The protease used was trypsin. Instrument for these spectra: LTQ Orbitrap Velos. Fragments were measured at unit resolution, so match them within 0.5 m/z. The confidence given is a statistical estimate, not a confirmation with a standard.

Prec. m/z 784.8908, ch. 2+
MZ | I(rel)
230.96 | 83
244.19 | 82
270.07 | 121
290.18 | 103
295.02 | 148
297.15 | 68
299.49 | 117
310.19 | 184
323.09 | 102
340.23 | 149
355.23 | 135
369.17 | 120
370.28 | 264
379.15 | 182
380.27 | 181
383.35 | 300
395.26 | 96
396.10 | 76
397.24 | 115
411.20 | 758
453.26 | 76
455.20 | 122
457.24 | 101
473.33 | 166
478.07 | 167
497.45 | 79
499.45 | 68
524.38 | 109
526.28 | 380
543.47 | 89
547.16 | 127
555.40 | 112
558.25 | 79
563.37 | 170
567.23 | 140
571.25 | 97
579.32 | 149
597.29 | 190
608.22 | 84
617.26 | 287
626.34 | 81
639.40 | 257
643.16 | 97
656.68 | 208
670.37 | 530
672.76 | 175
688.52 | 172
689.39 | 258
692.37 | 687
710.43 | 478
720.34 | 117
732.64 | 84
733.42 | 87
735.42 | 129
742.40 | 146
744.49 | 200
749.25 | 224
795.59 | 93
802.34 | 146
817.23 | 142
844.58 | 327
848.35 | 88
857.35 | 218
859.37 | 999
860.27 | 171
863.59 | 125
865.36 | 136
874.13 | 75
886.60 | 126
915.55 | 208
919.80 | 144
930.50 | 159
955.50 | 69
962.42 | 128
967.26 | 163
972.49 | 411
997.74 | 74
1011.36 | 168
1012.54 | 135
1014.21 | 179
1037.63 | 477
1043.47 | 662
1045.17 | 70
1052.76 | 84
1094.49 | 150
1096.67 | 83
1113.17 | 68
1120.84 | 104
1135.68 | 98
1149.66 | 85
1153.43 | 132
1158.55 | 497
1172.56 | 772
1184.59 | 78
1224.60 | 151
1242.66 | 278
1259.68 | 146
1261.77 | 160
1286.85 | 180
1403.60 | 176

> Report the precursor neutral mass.
Computed: 1567.767 Da. Method: (m/z − 1.00728) × 2.

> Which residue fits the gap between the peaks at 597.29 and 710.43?
The spacing of 113.14 matches leucine or isoleucine (L/I), whose residue mass is 113.08.

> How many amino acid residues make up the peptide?
It has 13 residues.

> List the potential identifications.
ADPLEALDWFTYK
ID confidence: 0.99

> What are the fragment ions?
310.19 (y2); 369.17 (a4); 379.15 (b4-H2O); 397.24 (b4); 411.20 (y3); 526.28 (b5); 558.25 (y4); 579.32 (b6-H2O); 597.29 (b6); 710.43 (b7); 744.49 (y5); 859.37 (y6); 860.27 (y6+i); 955.50 (y7-NH3); 972.49 (y7); 1043.47 (y8); 1158.55 (b10); 1172.56 (y9); 1259.68 (b11)

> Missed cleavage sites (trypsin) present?
It has none.

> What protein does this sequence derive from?
Eukaryotic translation initiation factor 3 subunit 7 (eIF-3) family protein (CGC20_6320, A0A504XAQ2), residues 37 to 49; the same sequence is also encoded elsewhere (other genes: 2).